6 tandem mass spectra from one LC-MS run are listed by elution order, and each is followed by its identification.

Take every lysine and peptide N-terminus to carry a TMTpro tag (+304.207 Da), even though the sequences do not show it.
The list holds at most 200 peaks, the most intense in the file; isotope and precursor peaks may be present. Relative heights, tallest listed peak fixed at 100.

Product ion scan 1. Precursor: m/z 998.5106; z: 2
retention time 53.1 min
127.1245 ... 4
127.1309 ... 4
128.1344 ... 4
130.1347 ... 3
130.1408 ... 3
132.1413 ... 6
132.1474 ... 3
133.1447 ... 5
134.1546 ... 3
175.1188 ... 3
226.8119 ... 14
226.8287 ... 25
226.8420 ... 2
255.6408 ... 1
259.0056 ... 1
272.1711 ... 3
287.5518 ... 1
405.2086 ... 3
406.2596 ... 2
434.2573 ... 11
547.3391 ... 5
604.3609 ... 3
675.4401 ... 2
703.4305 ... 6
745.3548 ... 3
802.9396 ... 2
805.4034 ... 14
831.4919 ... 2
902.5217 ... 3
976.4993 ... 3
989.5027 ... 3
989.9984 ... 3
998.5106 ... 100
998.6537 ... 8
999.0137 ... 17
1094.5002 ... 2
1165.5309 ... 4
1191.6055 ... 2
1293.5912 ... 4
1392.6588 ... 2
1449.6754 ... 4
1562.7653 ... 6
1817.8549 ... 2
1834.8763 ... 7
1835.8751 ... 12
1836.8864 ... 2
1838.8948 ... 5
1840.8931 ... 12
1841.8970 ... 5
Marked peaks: 175.12 y1 +R, 405.21 y3 +TE, 805.40 y7, 1094.50 y10 +SSD, 1165.53 y11 +A, 1293.59 y12 +Q, 1392.66 y13 +V, 1449.68 y14 +G, 1562.77 y15 +L, 434.26 b1 +E, 547.34 b2 +L, 604.36 b3 +G, 703.43 b4 +V, 831.49 b5 +Q, 902.52 b6 +A, 1191.61 b9 +SSD, 406.26 a1, 675.44 a4, 989.50 parent-H2O++, 998.51 parent++, 127.12 tag reporter, 127.13 tag reporter, 128.13 tag reporter, 130.13 tag reporter, 130.14 tag reporter, 132.14 tag reporter, 132.15 tag reporter, 133.14 tag reporter, 134.15 tag reporter, 990.00 parent-H2O++ M+1, 999.01 parent++ M+1
Call: ELGVQASSDTIGETER
Chance of being right: 99%
Runners-up: none found
Order not fixed by the main ion series: S7-D9, T10-E13, T14-E15

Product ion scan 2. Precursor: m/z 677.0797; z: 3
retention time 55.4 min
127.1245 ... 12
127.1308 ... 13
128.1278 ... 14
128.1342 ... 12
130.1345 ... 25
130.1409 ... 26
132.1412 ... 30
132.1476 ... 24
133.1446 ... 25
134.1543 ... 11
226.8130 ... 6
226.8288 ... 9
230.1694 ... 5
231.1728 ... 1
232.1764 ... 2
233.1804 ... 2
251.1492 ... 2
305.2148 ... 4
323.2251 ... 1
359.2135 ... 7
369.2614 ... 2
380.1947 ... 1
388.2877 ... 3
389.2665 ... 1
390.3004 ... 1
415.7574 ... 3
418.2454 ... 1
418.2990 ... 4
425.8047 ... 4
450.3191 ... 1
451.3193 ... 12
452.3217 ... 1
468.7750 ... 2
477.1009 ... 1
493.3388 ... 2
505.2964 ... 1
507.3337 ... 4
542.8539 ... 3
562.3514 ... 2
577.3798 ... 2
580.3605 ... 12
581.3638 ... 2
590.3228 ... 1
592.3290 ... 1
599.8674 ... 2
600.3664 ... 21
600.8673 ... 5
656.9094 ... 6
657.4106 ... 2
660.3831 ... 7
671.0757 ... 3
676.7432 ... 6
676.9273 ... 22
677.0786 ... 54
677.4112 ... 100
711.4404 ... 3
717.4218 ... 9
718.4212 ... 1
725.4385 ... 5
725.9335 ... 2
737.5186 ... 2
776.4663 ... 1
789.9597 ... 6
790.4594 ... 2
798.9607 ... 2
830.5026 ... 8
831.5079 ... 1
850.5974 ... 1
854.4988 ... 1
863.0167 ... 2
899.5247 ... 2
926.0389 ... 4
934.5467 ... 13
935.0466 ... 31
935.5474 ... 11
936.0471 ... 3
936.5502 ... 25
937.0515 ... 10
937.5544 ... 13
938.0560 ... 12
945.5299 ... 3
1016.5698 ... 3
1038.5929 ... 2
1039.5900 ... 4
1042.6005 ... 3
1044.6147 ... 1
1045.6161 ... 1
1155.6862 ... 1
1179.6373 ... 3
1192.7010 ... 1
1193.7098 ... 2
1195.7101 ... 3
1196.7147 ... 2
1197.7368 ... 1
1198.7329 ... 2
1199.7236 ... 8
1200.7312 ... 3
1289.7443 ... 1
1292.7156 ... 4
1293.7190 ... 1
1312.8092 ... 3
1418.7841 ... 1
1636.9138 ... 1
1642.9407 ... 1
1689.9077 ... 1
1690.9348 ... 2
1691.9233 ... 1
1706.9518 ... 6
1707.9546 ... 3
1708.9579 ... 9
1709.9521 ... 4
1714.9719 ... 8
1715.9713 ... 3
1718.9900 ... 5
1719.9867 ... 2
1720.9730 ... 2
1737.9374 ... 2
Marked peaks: 451.32 y1 +K, 580.36 y2 +E, 717.42 y3 +H, 359.21 y3++, 830.50 y4 +L, 415.76 y4++, 945.53 y5 +D, 1016.57 y6 +A, 1179.64 y7 +Y, 590.32 y7++, 1292.72 y8 +L, 737.52 b1 +K, 369.26 b1++, 850.60 b2 +L, 425.80 b2++, 507.33 b3++ +Y, 542.85 b4++ +A, 1199.72 b5 +D, 600.37 b5++, 1312.81 b6 +L, 656.91 b6++, 725.44 b7++ +H, 789.96 b8++ +E, 562.35 y2-H2O, 671.08 parent-H2O+++, 677.08 parent+++, 380.19 int(LHE), 305.21 whole tag, 127.12 tag reporter, 127.13 tag reporter, 128.13 tag reporter, 128.13 tag reporter, 130.13 tag reporter, 130.14 tag reporter, 132.14 tag reporter, 132.15 tag reporter, 133.14 tag reporter, 134.15 tag reporter, 452.32 y1 M+1, 581.36 y2 M+1, 600.87 b5++ M+1, 657.41 b6++ M+1, 677.41 parent+++ M+1, 718.42 y3 M+1, 725.93 b7++ M+1, 790.46 b8++ M+1, 831.51 y4 M+1, 1200.73 b5 M+1, 1293.72 y8 M+1
Call: KLYADLHEK
Chance of being right: 99%
Runners-up: none found
Order not fixed by the main ion series: none

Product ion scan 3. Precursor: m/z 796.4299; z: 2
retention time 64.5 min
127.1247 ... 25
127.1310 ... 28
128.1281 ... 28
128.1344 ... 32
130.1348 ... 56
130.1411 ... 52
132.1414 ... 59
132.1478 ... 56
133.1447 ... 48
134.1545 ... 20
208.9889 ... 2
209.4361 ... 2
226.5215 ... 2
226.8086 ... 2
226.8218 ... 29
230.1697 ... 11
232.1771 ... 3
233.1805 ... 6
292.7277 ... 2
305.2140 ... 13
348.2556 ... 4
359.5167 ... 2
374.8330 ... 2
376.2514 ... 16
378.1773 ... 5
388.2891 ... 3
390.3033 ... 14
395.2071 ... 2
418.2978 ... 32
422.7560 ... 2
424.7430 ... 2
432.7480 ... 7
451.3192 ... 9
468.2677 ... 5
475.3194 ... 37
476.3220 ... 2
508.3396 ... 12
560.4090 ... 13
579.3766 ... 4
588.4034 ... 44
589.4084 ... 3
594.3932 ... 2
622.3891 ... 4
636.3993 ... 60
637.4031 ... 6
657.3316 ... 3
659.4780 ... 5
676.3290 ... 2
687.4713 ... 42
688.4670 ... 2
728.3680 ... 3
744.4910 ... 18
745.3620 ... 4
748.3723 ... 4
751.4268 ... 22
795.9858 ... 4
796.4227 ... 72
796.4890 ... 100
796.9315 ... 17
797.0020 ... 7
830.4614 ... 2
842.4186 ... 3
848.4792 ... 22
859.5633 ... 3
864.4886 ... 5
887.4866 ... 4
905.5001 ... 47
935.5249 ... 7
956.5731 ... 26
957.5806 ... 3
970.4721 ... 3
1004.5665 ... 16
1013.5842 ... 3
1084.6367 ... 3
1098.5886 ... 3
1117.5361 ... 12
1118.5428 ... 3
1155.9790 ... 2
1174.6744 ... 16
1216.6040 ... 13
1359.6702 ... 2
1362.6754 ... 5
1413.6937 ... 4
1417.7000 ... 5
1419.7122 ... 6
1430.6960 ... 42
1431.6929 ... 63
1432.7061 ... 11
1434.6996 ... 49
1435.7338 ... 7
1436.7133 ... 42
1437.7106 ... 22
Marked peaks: 395.21 y3 +GYR, 657.33 y5 +YV, 728.37 y6 +A, 842.42 y7 +N, 970.47 y8 +Q, 1117.54 y9 +F, 1216.60 y10 +V, 376.25 b1 +A, 475.32 b2 +V, 622.39 b3 +F, 864.49 b5 +QN, 935.52 b6 +A, 1098.59 b7 +Y, 378.18 y3-NH3, 348.26 a1, 594.39 a3, 305.21 whole tag, 127.12 tag reporter, 127.13 tag reporter, 128.13 tag reporter, 128.13 tag reporter, 130.13 tag reporter, 130.14 tag reporter, 132.14 tag reporter, 132.15 tag reporter, 133.14 tag reporter, 134.15 tag reporter, 476.32 b2 M+1, 1118.54 y9 M+1
Call: AVFQNAYVGYR
Chance of being right: 90%
Runners-up: none found
Order not fixed by the main ion series: G9-R11

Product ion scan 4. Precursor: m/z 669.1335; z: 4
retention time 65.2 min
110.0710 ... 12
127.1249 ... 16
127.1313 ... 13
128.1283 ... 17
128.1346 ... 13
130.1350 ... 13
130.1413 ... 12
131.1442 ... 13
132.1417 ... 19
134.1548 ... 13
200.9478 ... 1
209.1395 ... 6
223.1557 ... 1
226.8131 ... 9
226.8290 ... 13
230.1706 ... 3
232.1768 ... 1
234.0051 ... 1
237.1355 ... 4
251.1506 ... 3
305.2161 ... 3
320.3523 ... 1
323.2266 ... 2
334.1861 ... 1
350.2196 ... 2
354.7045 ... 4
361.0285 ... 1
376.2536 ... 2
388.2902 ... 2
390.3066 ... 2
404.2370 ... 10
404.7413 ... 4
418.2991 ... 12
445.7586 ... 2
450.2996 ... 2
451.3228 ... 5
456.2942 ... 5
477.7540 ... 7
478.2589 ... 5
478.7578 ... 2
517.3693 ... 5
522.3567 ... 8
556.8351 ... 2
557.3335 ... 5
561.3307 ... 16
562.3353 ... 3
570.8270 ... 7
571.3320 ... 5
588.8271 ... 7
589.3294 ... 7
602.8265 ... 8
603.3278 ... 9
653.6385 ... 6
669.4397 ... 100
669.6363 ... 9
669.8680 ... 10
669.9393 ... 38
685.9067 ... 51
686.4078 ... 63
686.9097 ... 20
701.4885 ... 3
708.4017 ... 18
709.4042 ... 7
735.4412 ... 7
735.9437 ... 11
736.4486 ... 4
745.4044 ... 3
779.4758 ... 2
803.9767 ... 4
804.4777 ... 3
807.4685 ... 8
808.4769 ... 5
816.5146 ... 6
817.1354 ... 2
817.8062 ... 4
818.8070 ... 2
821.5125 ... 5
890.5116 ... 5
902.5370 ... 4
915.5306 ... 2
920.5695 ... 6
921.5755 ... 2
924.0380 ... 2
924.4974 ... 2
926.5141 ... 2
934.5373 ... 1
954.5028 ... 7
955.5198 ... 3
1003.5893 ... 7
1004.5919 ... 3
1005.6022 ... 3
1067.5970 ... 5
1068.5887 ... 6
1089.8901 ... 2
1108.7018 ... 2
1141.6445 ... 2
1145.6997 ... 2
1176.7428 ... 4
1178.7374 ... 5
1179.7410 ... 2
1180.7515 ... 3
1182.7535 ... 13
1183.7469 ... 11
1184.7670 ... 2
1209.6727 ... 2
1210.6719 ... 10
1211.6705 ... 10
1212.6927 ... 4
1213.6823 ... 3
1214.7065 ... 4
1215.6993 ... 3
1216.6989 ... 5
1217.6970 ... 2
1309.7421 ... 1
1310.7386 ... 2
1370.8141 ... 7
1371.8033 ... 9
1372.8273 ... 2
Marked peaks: 456.29 y4, 1145.70 y8, 1370.81 y10 +PQ, 685.91 y10++, 735.44 y11++ +V, 803.98 y12++ +H, 376.25 b1 +A, 561.33 b3 +GQ, 708.40 b4 +F, 807.47 b5 +V, 954.50 b6 +M[+15.9949], 1067.60 b7 +L, 602.83 b8++ +H, 890.51 b6-CH4SO, 1003.59 b7-CH4SO, 779.48 a5, 926.51 a6, 334.19 int(HVP), 350.22 int(LHV), 915.53 int(PQGEAK), 110.07 Imm-H, 305.22 whole tag, 127.12 tag reporter, 127.13 tag reporter, 128.13 tag reporter, 128.13 tag reporter, 130.14 tag reporter, 130.14 tag reporter, 131.14 tag reporter, 132.14 tag reporter, 134.15 tag reporter, 562.34 b3 M+1, 603.33 b8++ M+1, 686.41 y10++ M+1, 686.91 y10++ M+2, 709.40 b4 M+1, 735.94 y11++ M+1, 736.45 y11++ M+2, 804.48 y12++ M+1, 808.48 b5 M+1, 1004.59 b7-CH4SO M+1, 1005.60 b7-CH4SO M+2
Call: AGQFVM[+15.9949]LHVPQGEAKPALR
Chance of being right: 99%
Runners-up: none found
Order not fixed by the main ion series: G2-Q3, P10-Q11, G12-K15, P16-R19
Probably mixed in: IVLADAK, 2+, precursor 669.44. Ions: 451.32 y1, 517.37 b2, 522.36 y2, 701.49 b4, 816.51 b5, 821.51 y5, 920.57 y6

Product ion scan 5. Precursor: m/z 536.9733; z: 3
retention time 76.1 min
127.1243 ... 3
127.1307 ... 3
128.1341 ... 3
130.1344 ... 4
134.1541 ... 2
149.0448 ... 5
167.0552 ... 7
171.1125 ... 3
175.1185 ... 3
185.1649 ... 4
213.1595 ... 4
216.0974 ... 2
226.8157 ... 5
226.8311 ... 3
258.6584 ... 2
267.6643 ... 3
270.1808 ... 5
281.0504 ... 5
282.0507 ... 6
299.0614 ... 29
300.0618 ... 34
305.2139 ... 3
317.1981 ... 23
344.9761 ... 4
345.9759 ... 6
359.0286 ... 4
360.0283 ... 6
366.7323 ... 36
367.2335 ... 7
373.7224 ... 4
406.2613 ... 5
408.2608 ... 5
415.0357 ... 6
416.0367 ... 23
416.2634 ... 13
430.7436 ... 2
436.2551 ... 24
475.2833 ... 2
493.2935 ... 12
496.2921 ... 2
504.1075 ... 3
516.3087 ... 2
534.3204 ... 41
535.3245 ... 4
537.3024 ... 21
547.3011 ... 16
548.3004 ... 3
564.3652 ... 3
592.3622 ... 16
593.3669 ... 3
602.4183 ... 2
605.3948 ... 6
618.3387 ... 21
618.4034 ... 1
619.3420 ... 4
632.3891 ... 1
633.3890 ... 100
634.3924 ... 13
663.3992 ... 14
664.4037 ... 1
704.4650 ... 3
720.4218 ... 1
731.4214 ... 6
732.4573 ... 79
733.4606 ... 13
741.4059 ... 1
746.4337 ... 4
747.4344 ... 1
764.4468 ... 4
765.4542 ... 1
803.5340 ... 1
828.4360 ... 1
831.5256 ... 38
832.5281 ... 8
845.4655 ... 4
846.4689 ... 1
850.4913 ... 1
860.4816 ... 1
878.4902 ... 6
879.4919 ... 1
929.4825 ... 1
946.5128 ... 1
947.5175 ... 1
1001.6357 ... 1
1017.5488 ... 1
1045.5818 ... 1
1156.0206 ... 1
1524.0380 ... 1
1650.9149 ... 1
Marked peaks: 175.12 y1 +R, 416.26 y4 +ALG, 547.30 y5 +M, 618.34 y6 +A, 731.42 y7 +L, 845.47 y8 +N, 946.51 y9 +T, 1017.55 y10 +A, 493.29 b2 +ST, 592.36 b3 +V, 663.40 b4 +A, 764.45 b5 +T, 878.49 b6 +N, 828.44 y8-NH3, 929.48 y9-NH3, 475.28 b2-H2O, 746.43 b5-H2O, 860.48 b6-H2O, 1045.58 b8-NH3, 564.37 a3, 850.49 a6, 305.21 whole tag, 127.12 tag reporter, 127.13 tag reporter, 128.13 tag reporter, 130.13 tag reporter, 134.15 tag reporter, 548.30 y5 M+1, 593.37 b3 M+1, 619.34 y6 M+1, 664.40 b4 M+1, 747.43 b5-H2O M+1, 765.45 b5 M+1, 846.47 y8 M+1, 879.49 b6 M+1, 947.52 y9 M+1
Call: STVATNLAMALGR
Chance of being right: 98%
Runners-up: none found
Order not fixed by the main ion series: S1-T2, A10-G12

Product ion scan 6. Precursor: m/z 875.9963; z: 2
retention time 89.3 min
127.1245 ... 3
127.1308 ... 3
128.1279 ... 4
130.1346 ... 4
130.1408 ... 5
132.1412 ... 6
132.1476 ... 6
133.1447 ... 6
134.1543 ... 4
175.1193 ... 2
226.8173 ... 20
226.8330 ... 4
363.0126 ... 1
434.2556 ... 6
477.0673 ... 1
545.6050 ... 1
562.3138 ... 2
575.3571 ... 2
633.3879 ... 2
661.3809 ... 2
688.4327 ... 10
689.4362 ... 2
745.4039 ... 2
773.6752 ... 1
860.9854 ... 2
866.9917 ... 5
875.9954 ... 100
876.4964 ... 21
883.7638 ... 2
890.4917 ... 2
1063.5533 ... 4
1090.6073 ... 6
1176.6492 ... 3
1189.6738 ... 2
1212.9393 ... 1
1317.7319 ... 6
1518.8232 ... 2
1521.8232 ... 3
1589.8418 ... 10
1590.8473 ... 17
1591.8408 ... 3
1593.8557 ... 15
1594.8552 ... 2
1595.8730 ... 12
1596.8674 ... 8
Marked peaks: 175.12 y1 +R, 688.43 y6, 890.49 y8 +SD, 1090.61 y10 +SL, 1189.67 y11 +V, 1317.73 y12 +Q, 434.26 b1 +E, 562.31 b2 +Q, 661.38 b3 +V, 1063.55 b7, 1176.65 b8 +L, 633.39 a3, 866.99 parent-H2O++, 876.00 parent++, 127.12 tag reporter, 127.13 tag reporter, 128.13 tag reporter, 130.13 tag reporter, 130.14 tag reporter, 132.14 tag reporter, 132.15 tag reporter, 133.14 tag reporter, 134.15 tag reporter, 689.44 y6 M+1, 876.50 parent++ M+1
Call: EQVSLSDLLSSLR
Chance of being right: 99%
Runners-up: none found
Order not fixed by the main ion series: S4-L5, S6-D7, L9-L12

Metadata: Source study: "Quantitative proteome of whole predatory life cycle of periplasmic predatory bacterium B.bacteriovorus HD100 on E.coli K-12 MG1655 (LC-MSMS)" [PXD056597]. Species: Bdellovibrio bacteriovorus HD100. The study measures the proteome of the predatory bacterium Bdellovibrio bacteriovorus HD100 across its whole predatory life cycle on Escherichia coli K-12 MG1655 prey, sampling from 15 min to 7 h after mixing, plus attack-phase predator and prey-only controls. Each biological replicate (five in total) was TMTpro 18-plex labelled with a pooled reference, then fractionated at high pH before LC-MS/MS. Conditions of this sample: strain: HD100 and K-12 MG1655; material: cell pellet; genotype: wild type; medium: Ca/HEPES buffer. Peptides were generated by digestion with trypsin. Acquisition instrument: Orbitrap Fusion Lumos.